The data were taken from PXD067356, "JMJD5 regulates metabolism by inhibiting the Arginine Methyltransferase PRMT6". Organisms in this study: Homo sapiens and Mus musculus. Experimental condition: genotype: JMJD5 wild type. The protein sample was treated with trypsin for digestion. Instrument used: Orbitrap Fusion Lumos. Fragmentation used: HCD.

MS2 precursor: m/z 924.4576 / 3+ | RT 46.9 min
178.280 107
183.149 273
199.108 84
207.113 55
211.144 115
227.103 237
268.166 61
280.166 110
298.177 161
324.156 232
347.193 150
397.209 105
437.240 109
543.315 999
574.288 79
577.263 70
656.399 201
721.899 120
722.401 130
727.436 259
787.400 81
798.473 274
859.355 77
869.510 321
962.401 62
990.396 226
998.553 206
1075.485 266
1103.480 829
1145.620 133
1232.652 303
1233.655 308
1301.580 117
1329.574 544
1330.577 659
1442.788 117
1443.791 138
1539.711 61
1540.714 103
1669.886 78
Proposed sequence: MAC[Carbamidomethyl]PRDQMLPEPISFEAAAIPVAEK
Probability: 0.99
PTMs: carbamidomethylation on C3; Elemental formula: C121H195N31O37S3; Precursor error: +0.6 ppm; From protein: Transcription regulator protein BACH2 (BACH2, Q9BYV9); Protein positions: 178-202; Species: Homo sapiens; Precursor neutral mass: 2770.351 Da; Order not fixed by the main ion series: M1-Q7, P10-E11, P12-I13, P21-V22, A23-K25
Assignments:
- 183.149: int(LP-CO)
- 199.108: int(PE-CO)
- 211.144: int(LP)
- 227.103: int(PE)
- 268.166: int(PVA)
- 280.166: int(PIS-H2O)
- 298.177: int(PIS)
- 324.156: int(PEP)
- 347.193: y3
- 397.209: int(PVAE)
- 437.240: int(LPEP)
- 543.315: y5
- 574.288: int(PISFE)
- 656.399: y6
- 721.899: y14++
- 722.401: y14++ iso1
- 727.436: y7
- 798.473: y8
- 859.355: b7
- 869.510: y9
- 962.401: a8
- 990.396: b8
- 998.553: y10
- 1075.485: a9
- 1103.480: b9
- 1145.620: y11
- 1232.652: y12
- 1233.655: y12 iso1
- 1301.580: a11
- 1329.574: b11
- 1330.577: b11 iso1
- 1442.788: y14
- 1443.791: y14 iso1
- 1539.711: b13
- 1540.714: b13 iso1